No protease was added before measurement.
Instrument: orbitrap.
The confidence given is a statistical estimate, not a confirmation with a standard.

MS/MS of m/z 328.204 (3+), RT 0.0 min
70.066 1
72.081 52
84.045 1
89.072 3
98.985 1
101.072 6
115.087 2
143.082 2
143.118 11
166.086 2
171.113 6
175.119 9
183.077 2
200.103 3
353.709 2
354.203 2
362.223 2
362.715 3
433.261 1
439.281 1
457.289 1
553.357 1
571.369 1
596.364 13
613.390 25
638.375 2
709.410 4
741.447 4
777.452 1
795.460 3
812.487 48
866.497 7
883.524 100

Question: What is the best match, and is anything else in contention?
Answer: VAAQPGRKR (90%)

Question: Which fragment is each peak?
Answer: y1 at 175.12, y5 at 613.39, y6 at 741.45, y7 at 812.49, y8 at 883.52, b2 at 171.11, y5-NH3 at 596.36, y6-NH3++ at 362.72, y7-NH3 at 795.46, y8-NH3 at 866.50, a2 at 143.12, int(AA-CO) at 115.09, int(AA) at 143.08, int(AQ) at 200.10, int(PGRK) at 439.28, P immonium at 70.07, V immonium at 72.08, Q-NH3 immonium at 84.05, Q immonium at 101.07